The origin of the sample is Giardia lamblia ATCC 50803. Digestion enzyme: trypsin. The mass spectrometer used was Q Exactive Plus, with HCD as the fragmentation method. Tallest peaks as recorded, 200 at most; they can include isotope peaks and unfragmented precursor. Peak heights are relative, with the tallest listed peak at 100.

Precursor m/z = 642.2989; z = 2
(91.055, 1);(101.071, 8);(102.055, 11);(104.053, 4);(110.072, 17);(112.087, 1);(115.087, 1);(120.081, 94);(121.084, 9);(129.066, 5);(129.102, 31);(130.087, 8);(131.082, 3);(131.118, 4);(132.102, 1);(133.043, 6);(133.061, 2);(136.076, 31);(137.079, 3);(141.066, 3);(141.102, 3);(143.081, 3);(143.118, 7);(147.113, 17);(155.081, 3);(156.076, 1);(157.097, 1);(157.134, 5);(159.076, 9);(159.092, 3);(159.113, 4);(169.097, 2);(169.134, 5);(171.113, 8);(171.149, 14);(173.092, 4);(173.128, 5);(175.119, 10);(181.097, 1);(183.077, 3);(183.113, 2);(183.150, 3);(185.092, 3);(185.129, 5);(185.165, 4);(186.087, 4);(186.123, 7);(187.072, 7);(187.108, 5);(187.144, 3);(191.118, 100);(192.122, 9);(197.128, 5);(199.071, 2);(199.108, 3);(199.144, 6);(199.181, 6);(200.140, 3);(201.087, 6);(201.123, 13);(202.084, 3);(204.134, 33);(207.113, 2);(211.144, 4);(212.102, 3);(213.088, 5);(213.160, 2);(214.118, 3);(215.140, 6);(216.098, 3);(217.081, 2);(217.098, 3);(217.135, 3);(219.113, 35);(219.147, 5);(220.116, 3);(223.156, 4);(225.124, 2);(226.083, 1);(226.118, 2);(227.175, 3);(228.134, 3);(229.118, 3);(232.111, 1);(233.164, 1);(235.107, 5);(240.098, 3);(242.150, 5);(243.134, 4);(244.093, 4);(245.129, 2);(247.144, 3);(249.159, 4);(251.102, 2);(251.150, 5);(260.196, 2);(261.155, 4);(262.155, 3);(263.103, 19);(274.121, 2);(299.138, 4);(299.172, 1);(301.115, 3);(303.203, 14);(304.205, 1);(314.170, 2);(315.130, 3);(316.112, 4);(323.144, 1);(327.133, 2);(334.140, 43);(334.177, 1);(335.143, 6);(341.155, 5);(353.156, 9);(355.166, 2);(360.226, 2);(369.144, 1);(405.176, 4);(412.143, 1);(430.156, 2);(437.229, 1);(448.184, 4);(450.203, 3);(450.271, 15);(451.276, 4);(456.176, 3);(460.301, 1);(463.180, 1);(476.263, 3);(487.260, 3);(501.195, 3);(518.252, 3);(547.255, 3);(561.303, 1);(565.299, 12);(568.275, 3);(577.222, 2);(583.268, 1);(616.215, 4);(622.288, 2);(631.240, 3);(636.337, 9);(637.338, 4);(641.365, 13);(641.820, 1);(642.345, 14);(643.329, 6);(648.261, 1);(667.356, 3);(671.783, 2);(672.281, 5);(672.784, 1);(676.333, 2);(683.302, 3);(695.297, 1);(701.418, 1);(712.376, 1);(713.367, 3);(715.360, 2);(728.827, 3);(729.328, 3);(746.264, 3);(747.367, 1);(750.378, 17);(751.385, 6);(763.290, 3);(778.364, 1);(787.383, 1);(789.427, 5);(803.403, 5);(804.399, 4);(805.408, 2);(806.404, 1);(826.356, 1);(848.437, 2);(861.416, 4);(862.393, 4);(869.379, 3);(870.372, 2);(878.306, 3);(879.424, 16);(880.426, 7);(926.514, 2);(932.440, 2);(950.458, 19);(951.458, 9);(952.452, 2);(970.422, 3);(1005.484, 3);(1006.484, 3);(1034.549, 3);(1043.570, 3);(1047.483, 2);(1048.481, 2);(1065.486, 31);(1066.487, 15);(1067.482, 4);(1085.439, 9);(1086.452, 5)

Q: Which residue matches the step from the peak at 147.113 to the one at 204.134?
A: A gap of 57.021 fits glycine (G), residue mass 57.021.

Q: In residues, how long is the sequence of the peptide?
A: The peptide has 12 residues.

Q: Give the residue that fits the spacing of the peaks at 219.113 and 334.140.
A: A gap of 115.027 fits aspartate (D), residue mass 115.027.

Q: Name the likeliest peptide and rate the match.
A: AFDAENADFVGK
P(correct): 99%

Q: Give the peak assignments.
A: 147.113 = y1 | 204.134 = y2 | 303.203 = y3 | 450.271 = y4 | 565.299 = y5 | 636.337 = y6 | 750.378 = y7 | 879.424 = y8 | 950.458 = y9 | 1065.486 = y10 | 219.113 = b2 | 334.140 = b3 | 405.176 = b4 | 648.261 = b6 | 129.102 = y1-H2O | 130.087 = y1-NH3 | 186.123 = y2-H2O | 187.108 = y2-NH3 | 861.416 = y8-H2O | 862.393 = y8-NH3 | 932.440 = y9-H2O | 1047.483 = y10-H2O | 631.240 = b6-NH3 | 191.118 = a2 | 157.097 = internal-VG | 159.076 = internal-DA-CO | 173.092 = internal-AE-CO | 183.077 = internal-AE-H2O | 186.087 = internal-NA | 187.072 = internal-DA | 201.087 = internal-AE | 216.098 = internal-EN-CO | 226.083 = internal-EN-H2O | 235.107 = internal-FD-CO | 244.093 = internal-EN | 247.144 = internal-FV | 263.103 = internal-FD | 301.115 = internal-NAD | 315.130 = internal-AEN | 316.112 = internal-DAE | 430.156 = internal-DAEN | 448.184 = internal-NADF | 463.180 = internal-FDAE | 102.055 = Imm-E | 120.081 = Imm-F | 121.084 = Imm-F isotope | 192.122 = a2 isotope | 220.116 = b2 isotope | 304.205 = y3 isotope | 335.143 = b3 isotope | 451.276 = y4 isotope | 637.338 = y6 isotope | 751.385 = y7 isotope | 880.426 = y8 isotope | 951.458 = y9 isotope | 1048.481 = y10-H2O isotope | 1066.487 = y10 isotope | 1067.482 = y10 2nd isotope

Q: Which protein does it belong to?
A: Giardin subunit gamma (P38413, Giardia intestinalis), residues 145 to 156.

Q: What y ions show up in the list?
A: y1, y2, y3, y4, y5, y6, y7, y8, y9 and y10.

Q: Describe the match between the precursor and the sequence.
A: +0.2 ppm, based on a calculated m/z of 642.2988.